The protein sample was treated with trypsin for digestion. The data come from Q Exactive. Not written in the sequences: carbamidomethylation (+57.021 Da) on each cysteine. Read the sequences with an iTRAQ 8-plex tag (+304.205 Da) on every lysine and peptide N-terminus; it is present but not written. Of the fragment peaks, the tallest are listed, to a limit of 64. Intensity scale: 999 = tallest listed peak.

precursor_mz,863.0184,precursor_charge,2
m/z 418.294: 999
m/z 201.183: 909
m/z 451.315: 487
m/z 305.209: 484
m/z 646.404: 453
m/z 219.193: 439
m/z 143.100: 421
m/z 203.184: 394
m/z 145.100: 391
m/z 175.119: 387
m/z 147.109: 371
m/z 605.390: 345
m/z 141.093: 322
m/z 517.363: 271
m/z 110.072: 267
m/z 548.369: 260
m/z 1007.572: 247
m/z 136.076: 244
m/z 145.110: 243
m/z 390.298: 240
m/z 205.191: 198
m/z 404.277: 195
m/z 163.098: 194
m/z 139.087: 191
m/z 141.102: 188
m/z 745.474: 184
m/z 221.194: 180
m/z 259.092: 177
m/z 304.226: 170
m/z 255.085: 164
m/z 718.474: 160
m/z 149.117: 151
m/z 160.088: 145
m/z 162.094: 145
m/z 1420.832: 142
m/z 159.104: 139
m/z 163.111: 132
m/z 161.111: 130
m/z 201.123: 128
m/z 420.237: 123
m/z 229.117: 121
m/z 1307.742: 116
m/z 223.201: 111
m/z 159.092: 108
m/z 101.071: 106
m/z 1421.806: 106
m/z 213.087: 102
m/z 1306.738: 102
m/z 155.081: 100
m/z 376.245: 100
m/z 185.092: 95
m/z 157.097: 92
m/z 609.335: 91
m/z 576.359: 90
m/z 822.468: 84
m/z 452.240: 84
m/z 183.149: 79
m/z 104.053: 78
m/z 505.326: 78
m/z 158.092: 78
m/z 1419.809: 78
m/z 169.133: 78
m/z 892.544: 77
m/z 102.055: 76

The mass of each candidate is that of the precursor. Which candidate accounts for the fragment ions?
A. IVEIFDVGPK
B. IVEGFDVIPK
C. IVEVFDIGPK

Which one? C, IVEVFDIGPK.

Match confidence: 99%
What each peak is:
102.06 immonium E
305.21 intact tag
390.30 a1
418.29 b1
451.32 y1
517.36 b2
548.37 y2
605.39 y3
646.40 b3
718.47 y4
745.47 b4
892.54 b5
1007.57 b6
1307.74 y9